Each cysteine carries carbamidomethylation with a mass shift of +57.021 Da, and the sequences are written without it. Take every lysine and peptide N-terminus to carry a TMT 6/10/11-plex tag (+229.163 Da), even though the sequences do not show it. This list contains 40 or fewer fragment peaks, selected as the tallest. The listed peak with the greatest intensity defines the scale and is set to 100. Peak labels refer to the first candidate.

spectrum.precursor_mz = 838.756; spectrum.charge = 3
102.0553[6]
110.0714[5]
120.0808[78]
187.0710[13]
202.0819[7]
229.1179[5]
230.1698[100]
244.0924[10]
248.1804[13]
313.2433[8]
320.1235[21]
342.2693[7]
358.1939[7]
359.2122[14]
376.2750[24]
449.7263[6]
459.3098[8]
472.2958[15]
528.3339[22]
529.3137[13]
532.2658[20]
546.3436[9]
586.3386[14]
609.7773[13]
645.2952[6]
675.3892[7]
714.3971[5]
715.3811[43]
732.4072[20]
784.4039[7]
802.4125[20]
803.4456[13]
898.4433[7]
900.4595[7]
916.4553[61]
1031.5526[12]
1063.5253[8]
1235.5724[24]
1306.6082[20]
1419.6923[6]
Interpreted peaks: 230.1698 intact tag | 120.0808 F immonium | 916.4553 b7 | 715.3811 b5 | 376.2750 y1 | 1235.5724 b10 | 320.1235 FGD internal | 732.4072 y5-64 | 802.4125 b6 | 1306.6082 b11 | 472.2958 b2 | 586.3386 b4 | 359.2122 b1 | 187.0710 GE internal | 529.3137 b3 | 803.4456 y6-64 | 1031.5526 y8-64 | 244.0924 GGE internal | 546.3436 y3-64 | 459.3098 y2-64 | 1063.5253 b8 | 898.4433 b7-18 | 202.0819 SN internal | 675.3892 y4-64 | 784.4039 b6-18 | 1419.6923 b12 | 102.0553 E immonium | 229.1179 LD internal
Ranking:
  ELGGESNFGDALLDAGESM[Oxidation]K (confidence 90%)
PTMs: oxidation on M19
Chemical formula: C101[13C]8H174N24[15N]2O39S
Matched intensity: 83%
Cleavages seen: 12 of 19
Organism: Mus musculus

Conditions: Origin (species): Mus musculus. Recorded for this sample: material: primary lung fibroblasts; tmt channels: control, hypoosmotic, hyperosmotic, low temperature, high temperature (duplicates) mixed in one run. Proteins were cut into peptides with trypsin. Acquisition: HCD on Q Exactive.